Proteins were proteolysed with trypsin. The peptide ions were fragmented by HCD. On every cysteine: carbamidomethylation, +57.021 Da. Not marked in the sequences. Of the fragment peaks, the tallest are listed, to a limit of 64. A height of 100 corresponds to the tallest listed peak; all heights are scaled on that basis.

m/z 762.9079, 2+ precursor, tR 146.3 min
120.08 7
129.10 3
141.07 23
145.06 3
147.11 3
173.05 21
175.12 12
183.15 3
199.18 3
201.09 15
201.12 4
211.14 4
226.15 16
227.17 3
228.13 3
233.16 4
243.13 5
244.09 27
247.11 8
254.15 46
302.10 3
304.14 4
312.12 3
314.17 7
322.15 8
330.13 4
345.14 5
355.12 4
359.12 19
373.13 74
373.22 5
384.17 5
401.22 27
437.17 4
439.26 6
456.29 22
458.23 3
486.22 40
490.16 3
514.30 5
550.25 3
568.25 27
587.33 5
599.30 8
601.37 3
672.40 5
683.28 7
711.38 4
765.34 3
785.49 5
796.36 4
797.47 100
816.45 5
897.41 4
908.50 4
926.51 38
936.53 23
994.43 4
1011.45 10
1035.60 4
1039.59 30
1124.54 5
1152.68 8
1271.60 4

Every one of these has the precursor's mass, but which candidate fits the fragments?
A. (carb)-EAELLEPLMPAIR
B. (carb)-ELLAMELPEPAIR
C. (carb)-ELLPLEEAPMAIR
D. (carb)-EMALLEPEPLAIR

Candidate A. Matches among the b and y ions: 12 for A, 3 for B, 3 for C and 2 for D.

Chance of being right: 99%
Peaks accounted for: 145.06 = a1 | 173.05 = b1 | 175.12 = y1 | 183.15 = int PL-CO | 199.18 = int LL-CO | 201.09 = int AE | 211.14 = int PL | 227.17 = int LL | 243.13 = int EL | 244.09 = b2 | 314.17 = int AEL | 345.14 = a3 | 355.12 = b3-H2O | 373.13 = b3 | 439.26 = y4-NH3 | 456.29 = y4 | 486.22 = b4 | 587.33 = y5 | 599.30 = b5 | 797.47 = y7 | 908.50 = y8-H2O | 926.51 = y8 | 1039.59 = y9 | 1152.68 = y10